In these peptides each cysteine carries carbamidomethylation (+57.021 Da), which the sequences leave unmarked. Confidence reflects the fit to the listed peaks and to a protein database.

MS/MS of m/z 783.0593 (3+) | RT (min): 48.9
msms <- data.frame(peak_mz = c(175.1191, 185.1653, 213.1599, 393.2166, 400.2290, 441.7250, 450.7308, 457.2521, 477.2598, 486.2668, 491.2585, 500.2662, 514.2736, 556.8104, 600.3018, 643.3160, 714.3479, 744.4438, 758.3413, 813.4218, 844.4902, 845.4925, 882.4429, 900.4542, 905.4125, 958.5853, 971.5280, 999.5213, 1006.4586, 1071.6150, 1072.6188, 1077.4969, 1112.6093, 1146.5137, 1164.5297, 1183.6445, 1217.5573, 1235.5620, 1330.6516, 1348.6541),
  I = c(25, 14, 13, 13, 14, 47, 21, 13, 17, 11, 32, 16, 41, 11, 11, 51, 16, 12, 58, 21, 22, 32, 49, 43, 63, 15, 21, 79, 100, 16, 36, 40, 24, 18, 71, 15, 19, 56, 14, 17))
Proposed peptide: TGRDGIGGVSVLASATFDEGGGPAR
Confidence: 99%
Elemental formula: C98H159N31O36
Error: -0.1 ppm
Bond coverage: 15 of 24
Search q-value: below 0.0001
Protein match: Phosphoribosylformylglycinamidine synthase subunit PurL (purL, Q0RB35)
Organism: Frankia alni
Observed mass: 2346.156 Da
Order not shown by the fragments: T1-G8, G22-A24
Peak assignments:
175.1191 → y1
400.2290 → y4
457.2521 → y5
514.2736 → y6
643.3160 → y7
758.3413 → y8
905.4125 → y9
1006.4586 → y10
1077.4969 → y11
1164.5297 → y12
1235.5620 → y13
1348.6541 → y14
714.3479 → b8
813.4218 → b9
900.4542 → b10
450.7308 → b10^2
999.5213 → b11
500.2662 → b11^2
1112.6093 → b12
556.8104 → b12^2
1183.6445 → b13
1146.5137 → y12-18
1217.5573 → y13-18
1330.6516 → y14-18
882.4429 → b10-18
441.7250 → b10-18^2
491.2585 → b11-18^2
971.5280 → a11
185.1653 → int VL-28
213.1599 → int VL

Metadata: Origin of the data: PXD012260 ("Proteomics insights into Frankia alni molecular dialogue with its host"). Species: Frankia alni ACN14a. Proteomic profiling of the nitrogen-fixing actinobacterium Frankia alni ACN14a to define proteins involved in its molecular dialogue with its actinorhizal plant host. Experimental condition: strain: ACN14a. Proteins were digested with trypsin. Mass spectrometer used: Q Exactive.